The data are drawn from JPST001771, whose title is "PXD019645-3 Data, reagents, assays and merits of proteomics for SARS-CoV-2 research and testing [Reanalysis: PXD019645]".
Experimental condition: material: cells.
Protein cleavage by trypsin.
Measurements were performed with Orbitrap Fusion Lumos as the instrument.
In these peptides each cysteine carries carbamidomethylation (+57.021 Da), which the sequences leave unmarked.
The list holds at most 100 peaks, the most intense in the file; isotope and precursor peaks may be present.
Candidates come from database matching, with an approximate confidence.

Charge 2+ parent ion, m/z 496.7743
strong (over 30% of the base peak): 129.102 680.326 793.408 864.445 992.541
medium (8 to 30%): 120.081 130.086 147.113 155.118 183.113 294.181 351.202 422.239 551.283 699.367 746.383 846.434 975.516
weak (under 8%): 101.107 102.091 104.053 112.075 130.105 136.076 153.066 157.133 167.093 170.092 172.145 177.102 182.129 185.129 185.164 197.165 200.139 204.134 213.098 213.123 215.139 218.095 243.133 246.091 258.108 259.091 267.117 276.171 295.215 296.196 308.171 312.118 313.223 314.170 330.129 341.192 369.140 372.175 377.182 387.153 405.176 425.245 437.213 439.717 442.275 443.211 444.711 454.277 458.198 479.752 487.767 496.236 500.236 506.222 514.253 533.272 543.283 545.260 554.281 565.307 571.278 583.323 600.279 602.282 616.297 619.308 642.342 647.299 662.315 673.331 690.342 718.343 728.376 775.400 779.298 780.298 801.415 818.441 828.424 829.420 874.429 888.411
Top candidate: KALEEAGFK [0.99]
Modified residues: none | Formula: C45H73N11O14 | Bonds covered: 8 of 8 | Precursor neutral mass: 991.534 Da | Stretches of unproven order: none
Peaks accounted for: y1 147.113; y2 294.181; y3 351.202; y4 422.239; y5 551.283; y6 680.326; y7 793.408; y8 864.445; b2 200.139; b3 313.223; b6 642.342; b7 699.367; b8 846.434; y1-H2O 129.102; y1-NH3 130.086; y2-H2O 276.171; y5-H2O 533.272; y6-H2O 662.315; y7-H2O 775.400; b2-H2O 182.129; b2-NH3 183.113; b3-H2O 295.215; b3-NH3 296.196; b4-NH3^2 213.123; b5-NH3 554.281; b8-H2O 828.424; a1 101.107; a2 172.145; a8 818.441; parent-H2O^2 487.767; parent 992.541; int AL-CO 157.133; int AL 185.129; int LE-CO 215.139; int LE 243.133; int EAG 258.108; int EE 259.091; int EEA-H2O 312.118; int ALE 314.170; int EEA 330.129; int LEE 372.175; int EEAG 387.153; int EAGF 405.176; int ALEE 443.211; imm(F) 120.081; y1-H2O 13C 130.105; b8-H2O 13C 829.420